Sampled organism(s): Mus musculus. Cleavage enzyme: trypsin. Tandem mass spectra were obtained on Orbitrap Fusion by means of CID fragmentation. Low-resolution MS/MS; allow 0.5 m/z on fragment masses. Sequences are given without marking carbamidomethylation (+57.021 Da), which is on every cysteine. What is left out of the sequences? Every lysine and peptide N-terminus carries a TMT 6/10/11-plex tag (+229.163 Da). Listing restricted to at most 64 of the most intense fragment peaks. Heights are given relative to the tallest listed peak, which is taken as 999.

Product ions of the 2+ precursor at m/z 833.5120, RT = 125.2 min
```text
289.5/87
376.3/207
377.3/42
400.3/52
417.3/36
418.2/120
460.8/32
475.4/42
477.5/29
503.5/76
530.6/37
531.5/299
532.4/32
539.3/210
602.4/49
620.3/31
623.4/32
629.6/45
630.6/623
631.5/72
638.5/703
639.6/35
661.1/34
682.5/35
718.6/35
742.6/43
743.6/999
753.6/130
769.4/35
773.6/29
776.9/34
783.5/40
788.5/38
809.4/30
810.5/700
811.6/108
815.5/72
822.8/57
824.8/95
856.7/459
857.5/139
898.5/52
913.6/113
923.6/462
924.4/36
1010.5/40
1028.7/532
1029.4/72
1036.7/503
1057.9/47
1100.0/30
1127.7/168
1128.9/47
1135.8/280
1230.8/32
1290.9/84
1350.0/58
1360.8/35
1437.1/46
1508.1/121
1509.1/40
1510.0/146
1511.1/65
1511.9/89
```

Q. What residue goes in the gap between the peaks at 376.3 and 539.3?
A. The match is tyrosine (Y): gap 163.0, residue mass 163.1.

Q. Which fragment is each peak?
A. 376.3 (y1), 539.3 (y2), 638.5 (y3), 753.6 (y4), 810.5 (y5), 923.6 (y6), 1036.7 (y7), 1135.8 (y8), 1350.0 (y10), 418.2 (b2), 531.5 (b3), 630.6 (b4), 743.6 (b5), 856.7 (b6), 913.6 (b7), 1028.7 (b8), 1127.7 (b9), 1290.9 (b10), 1230.8 (y9-18), 400.3 (b2-18), 289.5 (a1), 503.5 (a3), 602.4 (a4), 824.8 (precursor-18^2), 377.3 (y1 M+1), 532.4 (b3 M+1), 631.5 (b4 M+1), 639.6 (y3 M+1), 811.6 (y5 M+1), 857.5 (b6 M+1), 924.4 (y6 M+1)

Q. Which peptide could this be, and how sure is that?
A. STLVLIGDVYK
P(correct): 99%

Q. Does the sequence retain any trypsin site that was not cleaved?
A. There are none.

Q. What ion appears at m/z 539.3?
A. The ion observed at m/z 539.3 is y2. It represents the last 2 residues (YK), charge 1+.

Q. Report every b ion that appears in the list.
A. b2, b3, b4, b5, b6, b7, b8, b9 and b10.